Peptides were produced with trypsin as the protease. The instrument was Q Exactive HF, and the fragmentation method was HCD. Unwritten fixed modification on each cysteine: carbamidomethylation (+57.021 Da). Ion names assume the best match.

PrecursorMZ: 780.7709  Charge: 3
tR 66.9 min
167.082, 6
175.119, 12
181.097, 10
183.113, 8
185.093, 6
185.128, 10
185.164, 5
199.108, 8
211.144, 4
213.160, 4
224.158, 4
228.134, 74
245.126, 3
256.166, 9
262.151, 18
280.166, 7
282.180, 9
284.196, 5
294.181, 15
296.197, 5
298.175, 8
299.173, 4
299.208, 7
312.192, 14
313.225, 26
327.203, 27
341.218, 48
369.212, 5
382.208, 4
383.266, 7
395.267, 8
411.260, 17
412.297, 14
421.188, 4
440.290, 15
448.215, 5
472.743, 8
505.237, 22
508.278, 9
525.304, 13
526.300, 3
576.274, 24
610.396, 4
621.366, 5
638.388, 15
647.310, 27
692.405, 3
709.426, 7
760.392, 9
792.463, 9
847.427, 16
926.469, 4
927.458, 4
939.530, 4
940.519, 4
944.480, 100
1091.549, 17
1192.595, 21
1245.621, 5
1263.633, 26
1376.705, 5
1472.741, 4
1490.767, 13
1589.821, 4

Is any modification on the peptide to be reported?
No modifications to list.

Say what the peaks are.
167.082 int. PS-H2O, 175.119 y1, 181.097 int. PT-H2O, 185.093 int. PS, 185.128 int. AI, 185.164 int. IV-CO, 199.108 int. PT, 213.160 int. IV, 228.134 b3, 245.126 y2-NH3, 256.166 int. LAA, 262.151 y2, 280.166 int. VPT-H2O, 284.196 int. VAI, 294.181 int. PTL-H2O, 298.175 int. VPT, 299.173 int. NIA, 312.192 int. PTL, 313.225 a4, 327.203 int. LVN, 341.218 b4, 369.212 int. PSLA, 383.266 int. VAIV, 411.260 int. IVPT, 440.290 b5, 448.215 y4, 472.743 y10^2+, 505.237 y5, 525.304 int. PTLVN, 576.274 y6, 610.396 a7, 638.388 b7, 647.310 y7, 760.392 y8, 847.427 y9, 926.469 y10-H2O, 927.458 y10-NH3, 944.480 y10, 1091.549 y11, 1192.595 y12, 1245.621 y13-H2O, 1263.633 y13, 1472.741 y15-H2O, 1490.767 y15, 1589.821 y16

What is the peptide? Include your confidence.
GVAIVPTLVNIATFPSLAAGGESR 99%

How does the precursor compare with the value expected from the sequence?
The error is +2.6 ppm relative to the theoretical m/z of 780.7689.